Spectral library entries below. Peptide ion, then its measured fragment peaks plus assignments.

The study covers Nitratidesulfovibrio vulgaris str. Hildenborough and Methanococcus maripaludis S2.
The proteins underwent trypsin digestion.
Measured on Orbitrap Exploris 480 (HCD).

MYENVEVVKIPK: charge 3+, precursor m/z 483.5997
(102.055, 21) "Imm-E", (104.053, 90) "Imm-M", (120.081, 5), (129.102, 32) "y1-H2O+", (130.087, 6) "y1-NH3+"
(136.076, 49) "Imm-Y", (147.113, 11) "y1+", (186.124, 15) "int(NV-CO)", (214.120, 7) "int(NV)", (222.095, 29)
(226.083, 10) "int(EN-H2O)", (226.156, 16) "y2-H2O+", (228.170, 9) "int(VK)", (229.120, 5) "int(VE)", (244.094, 20) "int(EN)"
(244.166, 83) "y2+", (265.119, 24) "int(YE-CO)", (267.117, 100) "a2+", (280.130, 4), (293.114, 19) "int(YE)"
(295.112, 12) "b2+", (297.156, 7), (325.152, 8) "int(ENV-H2O)", (327.240, 5) "int(VVK)", (328.188, 4) "int(VEV)"
(341.256, 6) "int(VKI)", (342.246, 5) "y6++", (343.163, 12) "int(ENV)", (357.251, 11) "y3+", (397.760, 5) "y7-H2O++"
(407.157, 22) "int(YEN)", (424.157, 5) "b3+", (440.326, 14) "int(VVKI)", (442.229, 7) "int(NVEV)", (454.196, 7)
(456.281, 16) "int(EVVK)", (472.201, 4), (478.231, 4), (485.347, 19) "y4+", (506.226, 5) "int(YENV)"
(513.323, 13) "y9++", (538.198, 6) "b4+", (541.296, 4), (551.351, 6), (568.838, 15) "y10-H2O++"
(569.363, 27), (577.843, 24) "y10++", (584.413, 24) "y5+", (635.272, 5), (637.265, 6) "b5+"
(650.871, 4) "y11-NH3++", (659.376, 27) "y11++", (668.440, 9), (683.481, 26) "y6+", (782.480, 12)
(794.512, 5) "y7-H2O+", (812.524, 41) "y7+", (833.410, 4), (893.517, 7), (911.560, 12)
(912.583, 8), (1025.645, 11) "y9+", (1026.635, 6), (1074.585, 9)
Estimated confidence: 0.99

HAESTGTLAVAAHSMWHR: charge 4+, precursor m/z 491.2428
(102.055, 7) "Imm-E", (110.072, 18) "Imm-H", (120.081, 5), (129.103, 18), (143.118, 8)
(157.134, 12), (171.113, 9), (171.150, 10), (175.120, 19) "y1+", (183.113, 10)
(185.130, 9), (185.165, 9), (187.145, 5), (199.145, 7), (201.124, 26)
(209.104, 11) "b2+", (211.109, 7), (213.161, 5), (229.120, 5), (237.657, 5)
(242.151, 6) "int(AVA)", (262.152, 15), (319.650, 6), (375.237, 63), (376.188, 16)
(390.190, 5) "b8-H2O++", (427.200, 18) "y6++", (444.213, 4), (455.263, 16), (461.229, 4)
(462.717, 12) "y7++", (474.306, 100), (485.265, 4), (498.240, 32) "y8++", (547.772, 33) "y9++"
(558.253, 14), (568.274, 6), (573.375, 89), (583.290, 44) "y10++", (622.357, 21)
(629.295, 8) "y4+", (639.827, 9) "y11++", (666.287, 20) "b7-H2O+", (671.339, 11), (684.300, 18) "b7+"
(686.461, 12), (697.316, 13), (716.332, 27) "y5+", (750.344, 5), (757.501, 5)
(768.355, 36), (770.391, 5), (786.365, 26), (797.426, 5), (853.401, 14) "y6+"
(854.390, 6), (863.436, 4), (881.440, 21), (886.542, 5), (899.453, 17)
(924.431, 7) "y7+", (980.531, 6), (995.468, 10) "y8+", (1001.575, 8)
Estimated confidence: 0.99

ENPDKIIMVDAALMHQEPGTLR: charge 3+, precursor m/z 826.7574
(102.055, 10) "a1+", (104.053, 9) "Imm-M", (110.072, 28) "Imm-H", (120.081, 8), (129.103, 65)
(136.076, 16), (175.119, 16) "y1+", (199.072, 9), (213.088, 15) "int(PD)", (226.083, 21) "b2-H2O+"
(244.092, 29) "b2+", (289.164, 7), (323.173, 9), (341.183, 49) "int(PDK)", (436.256, 8)
(454.267, 30) "int(PDKI)", (469.248, 45) "y8++", (534.768, 19) "y9++", (543.328, 69) "y5+", (567.346, 16)
(591.314, 14) "y10++", (601.299, 8), (613.813, 10) "b11++", (626.828, 8) "y11++", (649.328, 8) "b12++"
(662.346, 32) "y12++", (672.369, 35) "y6+", (675.035, 10), (679.342, 19) "b6-H2O+", (680.334, 11) "b6-NH3+"
(697.355, 21) "b6+", (698.382, 12), (714.383, 8), (719.863, 31) "y13++", (740.059, 7)
(745.729, 62) "y20+++", (769.396, 29) "y14++", (782.421, 9) "y7-H2O+", (783.407, 9) "y7-NH3+", (784.077, 19)
(800.427, 63) "y7+", (810.430, 12) "b7+", (817.938, 8), (820.761, 58) "p-H2O+++", (821.088, 97) "p-NH3+++"
(821.736, 24), (834.917, 55) "y15++", (891.460, 100) "y16++", (937.488, 80) "y8+", (948.001, 50) "y17++"
(968.465, 9) "b17++", (1001.523, 11), (1012.049, 17) "y18++", (1013.034, 9), (1022.512, 8)
(1054.569, 8), (1068.531, 47) "y9+", (1118.098, 25) "y20++", (1181.612, 21) "y10+", (1252.649, 11) "y11+"
(1297.643, 9) "b12+", (1298.669, 8), (1323.684, 8) "y12+", (1438.714, 13) "y13+"
Estimated confidence: 0.99

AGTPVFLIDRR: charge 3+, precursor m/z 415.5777
(101.071, 4) "a2+", (112.088, 2) "Imm-R-NH3", (113.071, 4), (120.081, 3) "Imm-F", (129.066, 6) "b2+"
(129.103, 2), (136.076, 3), (153.103, 4), (159.077, 4) "int(GT)", (166.114, 11) "y2++"
(169.134, 14) "int(PV-CO)", (173.129, 4), (175.120, 12) "y1+", (181.098, 3), (184.109, 10)
(185.093, 2), (197.129, 9) "int(PV)", (201.124, 9), (202.120, 2) "a3+", (230.114, 6) "b3+"
(238.120, 2), (261.161, 2) "int(FL)", (280.168, 2) "y4++", (313.211, 4) "y2-H2O+", (314.194, 3) "y2-NH3+"
(331.221, 22) "y2+", (336.712, 4) "y5++", (339.208, 31) "y8+++", (344.201, 4) "int(PVF)", (347.879, 3)
(366.887, 8), (385.894, 32), (409.576, 4) "p-H2O+++", (410.247, 34) "y6++", (429.221, 2) "y3-NH3+"
(446.248, 2) "y3+", (457.284, 3) "int(PVFL)", (459.781, 41) "y7++", (464.772, 4), (489.271, 4) "int(FLID)"
(499.304, 3) "y8-H2O++", (499.796, 4) "y8-NH3++", (507.299, 3), (508.308, 100) "y8++", (531.345, 2)
(536.821, 3), (541.315, 2), (542.305, 4) "y4-NH3+", (558.833, 8) "y9++", (578.337, 19) "y10-H2O++"
(587.343, 19) "y10++", (602.354, 6), (629.352, 2), (630.423, 4), (655.395, 4) "y5-NH3+"
(663.384, 2), (672.415, 3) "y5+", (685.396, 7) "int(PVFLID)", (730.404, 2), (801.475, 3) "y6-H2O+"
(802.461, 9) "y6-NH3+", (819.480, 4) "y6+", (859.518, 3), (901.533, 2) "y7-NH3+"
Estimated confidence: 0.99

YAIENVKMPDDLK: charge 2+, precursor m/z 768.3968
(110.071, 12), (129.102, 93) "y1-H2O+", (130.087, 27) "y1-NH3+", (136.076, 40) "Imm-Y", (147.113, 64) "y1+"
(207.113, 39) "a2+", (230.078, 9), (235.109, 84) "b2+", (243.135, 12) "int(IE)", (244.094, 9) "int(EN)"
(260.197, 88) "y2+", (315.168, 11), (328.115, 9) "int(PDD)", (343.161, 17) "int(ENV)", (348.193, 24) "b3+"
(357.175, 11), (375.225, 22) "y3+", (441.200, 11) "int(PDDL)", (477.237, 13) "b4+", (530.282, 13) "y9++"
(585.794, 11) "y10-H2O++", (587.309, 100) "y5+", (591.280, 13) "b5+", (594.802, 31) "y10++", (602.296, 9)
(645.329, 9), (651.344, 55) "y11++", (673.317, 10) "b6-NH3+", (682.366, 15), (686.861, 29) "y12++"
(690.345, 30) "b6+", (700.334, 13) "y6-H2O+", (710.881, 11), (711.381, 11), (718.346, 66) "y6+"
(759.393, 25) "p-H2O++", (773.415, 11), (773.754, 12), (819.110, 14), (819.438, 15)
(846.442, 84) "y7+", (876.454, 34), (876.783, 28), (877.121, 13), (880.400, 10)
(909.478, 14), (909.808, 20), (931.475, 9) "b8-H2O+", (945.509, 28) "y8+", (949.483, 43) "b8+"
(950.473, 11), (1026.472, 9), (1027.455, 9), (1039.569, 9), (1042.509, 22)
(1059.554, 58) "y9+", (1142.493, 13), (1143.495, 13), (1161.574, 9) "b10+", (1170.586, 12) "y10-H2O+"
(1188.594, 55) "y10+", (1276.593, 33) "b11+", (1301.685, 21) "y11+", (1389.666, 11) "b12+"
Estimated confidence: 0.99

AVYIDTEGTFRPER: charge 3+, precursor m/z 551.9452
(102.056, 2) "Imm-E", (110.072, 3), (120.081, 4) "Imm-F", (129.102, 10), (130.087, 3)
(136.076, 47) "Imm-Y", (143.118, 49) "a2+", (147.113, 7), (171.113, 18) "b2+", (175.119, 10) "y1+"
(201.089, 2), (201.124, 6) "int(ID-CO)", (229.119, 5) "int(ID)", (235.145, 2), (249.160, 23) "int(YI-CO)"
(258.147, 2), (277.155, 4) "int(YI)", (289.156, 3), (324.193, 4), (334.177, 8) "b3+"
(363.188, 2), (364.187, 4), (376.255, 3), (392.183, 2) "int(YID)", (395.267, 2)
(401.166, 2), (401.221, 5), (431.731, 12) "y7++", (465.789, 2), (494.293, 3)
(496.251, 3) "y8++", (521.284, 2), (537.772, 2) "y9-H2O++", (542.795, 2), (543.295, 10)
(546.776, 42) "y9++", (574.357, 2), (575.357, 2), (592.321, 3), (595.282, 5) "y10-H2O++"
(603.382, 3), (604.290, 80) "y10++", (651.822, 2) "y11-H2O++", (652.332, 3), (660.832, 52) "y11++"
(674.427, 2), (687.368, 3), (702.450, 4), (704.387, 6) "y5+", (705.398, 7)
(720.352, 3), (733.357, 4) "y12-H2O++", (742.364, 100) "y12++", (817.479, 9), (832.441, 3)
(845.430, 5) "y7-NH3+", (873.513, 2), (874.513, 4), (974.484, 2), (991.497, 7) "y8+"
(1033.473, 2), (1075.524, 2) "y9-NH3+", (1190.546, 4) "y10-NH3+", (1309.602, 2)
Estimated confidence: 0.99